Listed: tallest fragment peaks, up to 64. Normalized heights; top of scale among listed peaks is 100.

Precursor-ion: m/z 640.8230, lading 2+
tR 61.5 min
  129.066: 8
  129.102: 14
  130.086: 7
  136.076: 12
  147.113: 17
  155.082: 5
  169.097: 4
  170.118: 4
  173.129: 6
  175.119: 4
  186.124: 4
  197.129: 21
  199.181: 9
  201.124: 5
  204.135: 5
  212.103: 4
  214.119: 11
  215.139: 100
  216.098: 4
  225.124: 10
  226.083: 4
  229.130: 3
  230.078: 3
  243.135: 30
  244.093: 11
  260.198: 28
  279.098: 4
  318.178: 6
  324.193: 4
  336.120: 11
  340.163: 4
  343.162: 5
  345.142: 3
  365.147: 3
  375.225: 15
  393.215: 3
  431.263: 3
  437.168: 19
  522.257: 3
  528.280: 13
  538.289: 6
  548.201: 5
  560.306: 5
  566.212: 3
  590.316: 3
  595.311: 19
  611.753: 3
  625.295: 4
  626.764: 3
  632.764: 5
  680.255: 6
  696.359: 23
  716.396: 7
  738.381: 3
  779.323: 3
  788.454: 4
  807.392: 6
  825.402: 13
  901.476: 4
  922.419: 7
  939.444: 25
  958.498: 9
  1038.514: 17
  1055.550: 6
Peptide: EIVNETGYDIK
Reliability: 99%
Alternative assignments: none in contention
PTMs: none; Formula: C56H89N13O21; Theoretical neutral mass: 1279.6296 Da; Share of listed intensity explained: 70%; Bond coverage: 9 of 10; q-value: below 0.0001; Protein's organism: Fusobacterium nucleatum; Residues the ladder does not order: E1-I2
Interpreted peaks: a_2+ 215.139, b_2+ 243.135, y_2+ 260.198, y_8+ 939.444, y_6+ 696.359, int(TGYD) 437.168, y_5+ 595.311, y_9+ 1038.514, y_1+ 147.113, y_3+ 375.225, y_1-H2O+ 129.102, y_7+ 825.402, immonium Y 136.076, int(NE) 244.093, int(VN) 214.119, int(GYD) 336.120, b_2-H2O+ 225.124, y_1-NH3+ 130.086, y_8-NH3+ 922.419, y_7-H2O+ 807.392, y_4+ 538.289, int(VNE) 343.162, b_3-H2O+ 324.193, int(VN-CO) 186.124, int(NE-H2O) 226.083, int(NE-CO) 216.098, int(YD) 279.098, int(NET) 345.142

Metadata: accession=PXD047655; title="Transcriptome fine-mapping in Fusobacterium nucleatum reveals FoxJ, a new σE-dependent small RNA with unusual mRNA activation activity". Taxon: Fusobacterium nucleatum subsp. nucleatum ATCC 23726. Digestion protease: trypsin. The fragmentation method was HCD, and the measurements were made on Orbitrap Fusion.